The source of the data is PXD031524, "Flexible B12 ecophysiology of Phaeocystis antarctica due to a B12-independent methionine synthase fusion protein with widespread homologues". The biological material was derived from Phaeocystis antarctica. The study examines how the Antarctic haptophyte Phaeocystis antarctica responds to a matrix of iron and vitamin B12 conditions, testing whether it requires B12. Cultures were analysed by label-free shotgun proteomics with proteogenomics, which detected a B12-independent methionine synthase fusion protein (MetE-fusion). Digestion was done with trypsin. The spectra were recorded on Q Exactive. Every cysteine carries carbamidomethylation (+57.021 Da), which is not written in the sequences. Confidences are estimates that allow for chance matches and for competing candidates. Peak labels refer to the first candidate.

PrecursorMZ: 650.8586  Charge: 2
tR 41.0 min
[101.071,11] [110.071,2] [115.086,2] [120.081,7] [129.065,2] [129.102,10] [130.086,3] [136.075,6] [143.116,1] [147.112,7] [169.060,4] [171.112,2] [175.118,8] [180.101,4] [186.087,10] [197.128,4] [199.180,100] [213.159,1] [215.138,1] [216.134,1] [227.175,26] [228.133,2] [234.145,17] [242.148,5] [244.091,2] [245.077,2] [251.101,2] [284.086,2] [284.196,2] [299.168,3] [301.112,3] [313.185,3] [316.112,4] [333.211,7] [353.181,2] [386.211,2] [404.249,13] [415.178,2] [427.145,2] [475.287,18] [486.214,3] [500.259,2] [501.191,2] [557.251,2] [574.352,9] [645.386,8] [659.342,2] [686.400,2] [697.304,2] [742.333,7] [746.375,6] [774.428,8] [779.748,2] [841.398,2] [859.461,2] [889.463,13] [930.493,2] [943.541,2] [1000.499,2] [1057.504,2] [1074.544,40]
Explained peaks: 147.112 (y1) | 234.145 (y2) | 333.211 (y3) | 404.249 (y4) | 475.287 (y5) | 574.352 (y6) | 645.386 (y7) | 774.428 (y8) | 889.463 (y9) | 1074.544 (y11) | 227.175 (b2) | 284.196 (b3) | 129.102 (y1-H2O) | 130.086 (y1-NH3) | 216.134 (y2-H2O) | 1000.499 (y10-NH3) | 500.259 (y10-H2O++) | 1057.504 (y11-NH3) | 199.180 (a2) | 143.116 (internal-IG-CO) | 171.112 (internal-IG) | 186.087 (internal-GQ) | 242.148 (internal-AVA) | 244.091 (internal-QD) | 245.077 (internal-DE) | 299.168 (internal-IGQ) | 301.112 (internal-GQD) | 313.185 (internal-AVAA) | 316.112 (internal-DEA) | 415.178 (internal-DEAV) | 101.071 (imm(Q))
Best candidate: IIGQDEAVAAVSK (0.99)
PTMs: none
Calculated mass: 1299.7034 Da
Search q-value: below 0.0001
Source protein: Clp protease ATP binding subunit (clpC, G9FI96)
Neutral mass: 1299.703 Da
Residues the ladder does not order: none